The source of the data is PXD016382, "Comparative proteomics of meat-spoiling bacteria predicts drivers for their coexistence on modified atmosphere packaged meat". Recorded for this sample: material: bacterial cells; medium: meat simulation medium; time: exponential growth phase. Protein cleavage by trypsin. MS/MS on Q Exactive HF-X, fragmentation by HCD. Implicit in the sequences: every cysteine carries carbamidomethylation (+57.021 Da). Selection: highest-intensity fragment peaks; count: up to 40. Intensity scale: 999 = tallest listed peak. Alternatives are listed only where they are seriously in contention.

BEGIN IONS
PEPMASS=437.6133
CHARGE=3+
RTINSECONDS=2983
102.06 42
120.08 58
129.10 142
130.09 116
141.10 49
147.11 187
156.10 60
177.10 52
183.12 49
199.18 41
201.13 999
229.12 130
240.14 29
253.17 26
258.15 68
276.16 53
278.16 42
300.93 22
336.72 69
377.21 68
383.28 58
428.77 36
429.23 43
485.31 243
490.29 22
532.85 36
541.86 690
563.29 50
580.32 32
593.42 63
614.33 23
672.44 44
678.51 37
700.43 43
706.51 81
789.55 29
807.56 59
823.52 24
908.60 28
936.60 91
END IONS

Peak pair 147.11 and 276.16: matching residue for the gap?
It works out to 129.05, which fits glutamate (E) (residue mass 129.04).

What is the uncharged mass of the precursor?
It is 1309.818 Da, since (m/z − 1.00728) × 3 gives that value.

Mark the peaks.
147.11 is y1 +K; 276.16 is y2 +E; 377.21 is y3 +T; 490.29 is y4 +I; 700.43 is y6 +PI; 428.77 is y7 2+ +R; 485.31 is y8 2+ +L; 541.86 is y9 2+ +I; 229.12 is b2 +DI; 129.10 is y1-H2O; 130.09 is y1-NH3; 258.15 is y2-H2O; 532.85 is y9-H2O 2+; 201.13 is a2; 383.28 is int. ILR; 102.06 is imm(E)

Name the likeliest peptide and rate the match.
{"DIILRPIITEK": "confident"}

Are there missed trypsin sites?
Count: 0.

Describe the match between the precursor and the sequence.
Expected m/z 437.6063; deviation +16.1 ppm.